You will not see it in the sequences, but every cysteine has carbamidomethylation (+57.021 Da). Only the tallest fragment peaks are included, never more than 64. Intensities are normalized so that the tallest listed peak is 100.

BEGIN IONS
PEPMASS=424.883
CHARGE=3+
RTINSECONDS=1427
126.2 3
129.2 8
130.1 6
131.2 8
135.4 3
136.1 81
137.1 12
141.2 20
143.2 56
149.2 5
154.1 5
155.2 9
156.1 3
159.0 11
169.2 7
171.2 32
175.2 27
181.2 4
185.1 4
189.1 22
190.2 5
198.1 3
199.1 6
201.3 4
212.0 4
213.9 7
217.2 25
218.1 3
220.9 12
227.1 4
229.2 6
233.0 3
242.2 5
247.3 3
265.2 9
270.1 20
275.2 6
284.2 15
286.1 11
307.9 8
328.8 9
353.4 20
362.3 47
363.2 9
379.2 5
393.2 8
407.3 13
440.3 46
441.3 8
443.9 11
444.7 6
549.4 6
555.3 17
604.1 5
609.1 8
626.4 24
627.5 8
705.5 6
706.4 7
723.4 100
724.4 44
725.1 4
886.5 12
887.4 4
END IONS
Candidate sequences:
#1 VASEYPADHKR (0.99)
Bond coverage: 7 of 10 | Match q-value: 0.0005 | Observed mass: 1271.627 Da
What each peak is: imm(Y) = 136.1; a2 = 143.2; b2 = 171.2; y1 = 175.2; y3++ = 220.9; y6-H2O++ = 353.4; y6++ = 362.3; y3 = 440.3; y3 isotope = 441.3; y7++ = 443.9; y4 = 555.3; y5 = 626.4; y5 isotope = 627.5; y6-H2O = 705.5; y6-NH3 = 706.4; y6 = 723.4; y6 isotope = 724.4; y7 = 886.5; y7 isotope = 887.4

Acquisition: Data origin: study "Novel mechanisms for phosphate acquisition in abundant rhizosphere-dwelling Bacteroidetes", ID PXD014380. The sample comes from Flavobacterium sp. 316. Sample details: strain: DSM2064 (UW101); treatment: phosphate replete; dose: 1.4 mM KH2PO4; medium: Minimal A medium with glucose. Digestion was done with trypsin. Instrument = Orbitrap Fusion ETD. Expect fragment mass errors of up to 0.5 m/z.